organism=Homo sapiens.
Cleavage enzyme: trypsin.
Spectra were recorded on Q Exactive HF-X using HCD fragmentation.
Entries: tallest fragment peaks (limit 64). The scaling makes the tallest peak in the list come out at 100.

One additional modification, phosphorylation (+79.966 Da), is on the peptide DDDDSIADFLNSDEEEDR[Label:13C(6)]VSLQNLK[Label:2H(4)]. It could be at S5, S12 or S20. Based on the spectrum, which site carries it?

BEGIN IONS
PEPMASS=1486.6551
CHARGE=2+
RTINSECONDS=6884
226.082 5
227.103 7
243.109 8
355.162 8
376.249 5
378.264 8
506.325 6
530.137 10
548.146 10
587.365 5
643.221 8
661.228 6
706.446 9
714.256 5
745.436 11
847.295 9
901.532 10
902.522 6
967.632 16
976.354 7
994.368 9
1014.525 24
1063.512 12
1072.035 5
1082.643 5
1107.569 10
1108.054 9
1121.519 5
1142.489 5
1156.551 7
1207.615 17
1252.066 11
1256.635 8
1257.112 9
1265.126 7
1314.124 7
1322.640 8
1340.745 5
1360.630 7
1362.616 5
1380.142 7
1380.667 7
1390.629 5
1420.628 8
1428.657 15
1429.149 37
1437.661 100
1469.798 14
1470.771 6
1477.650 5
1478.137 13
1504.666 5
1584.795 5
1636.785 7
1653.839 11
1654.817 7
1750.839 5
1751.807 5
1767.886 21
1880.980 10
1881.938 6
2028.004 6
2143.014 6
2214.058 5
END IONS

Modification site S12, peptide DDDDSIADFLNS[Phospho]DEEEDR[Label:13C(6)]VSLQNLK[Label:2H(4)]. S12 accounts for b5 at 548.146, b8 at 847.295 and y17++ at 1063.512, which S5 cannot do. Ion evidence (y6 at 706.446, y8 at 967.632 and y12 at 1469.798) fits S12, not S20.

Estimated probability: 99%
Fragment matches: {"p-H3PO4++": 1437.661, "y24++": 1429.149, "y17-H3PO4++": 1014.525, "y15-H3PO4": 1767.886, "y21-H3PO4++": 1207.615, "y8": 967.632, "y12": 1469.798, "p-NH3++": 1478.137, "y17++": 1063.512, "y14-H3PO4": 1653.839, "y19-H3PO4++": 1107.569, "b5": 548.146, "b5-H2O": 530.137, "y16-H3PO4": 1880.980, "y6": 706.446, "b8": 847.295, "b9": 994.368, "y24-NH3++": 1420.628, "b6-H2O": 643.221, "y23-H3PO4++": 1322.640, "y3": 378.264, "internal QN": 243.109, "y19++": 1156.551, "y24-H3PO4++": 1380.142, "y22-H3PO4++": 1265.126, "y22++": 1314.124, "b9-H2O": 976.354, "y17-H3PO4": 2028.004, "y4": 506.325, "b6": 661.228, "y18-H3PO4": 2143.014, "p-H2O++": 1477.650, "y14": 1751.807, "y13": 1584.795, "y19-H3PO4": 2214.058, "y11": 1340.745, "b24-H3PO4++": 1362.616, "b7-H2O": 714.256, "y9": 1082.643, "y18-H3PO4++": 1072.035}